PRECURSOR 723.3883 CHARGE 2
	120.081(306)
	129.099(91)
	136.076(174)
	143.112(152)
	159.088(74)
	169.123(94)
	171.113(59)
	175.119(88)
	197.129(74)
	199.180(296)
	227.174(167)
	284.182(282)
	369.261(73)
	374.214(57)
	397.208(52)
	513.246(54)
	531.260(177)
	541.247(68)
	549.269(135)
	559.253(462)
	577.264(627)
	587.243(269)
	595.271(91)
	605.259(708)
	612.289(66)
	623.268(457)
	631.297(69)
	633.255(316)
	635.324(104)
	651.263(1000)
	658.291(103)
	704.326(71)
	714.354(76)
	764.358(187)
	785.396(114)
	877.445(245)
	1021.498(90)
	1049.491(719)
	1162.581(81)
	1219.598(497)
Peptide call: LLGIGDIESLMER
Probability correct: 99%
Modified residues: none
Molecular formula: C62H108N16O21S
Precursor error: +1.7 ppm
Backbone bonds with an ion: 7 of 12
Observed mass: 1444.762 Da
Order not shown by the fragments: G5-D6, S9-E12
Assignments:
1049.49 → y9
1219.60 → y11
199.18 → a2
877.45 → y7
764.36 → y6
531.26 → y4-17
227.17 → b2
635.32 → y5
175.12 → y1
1162.58 → y10

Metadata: The proteins underwent trypsin digestion.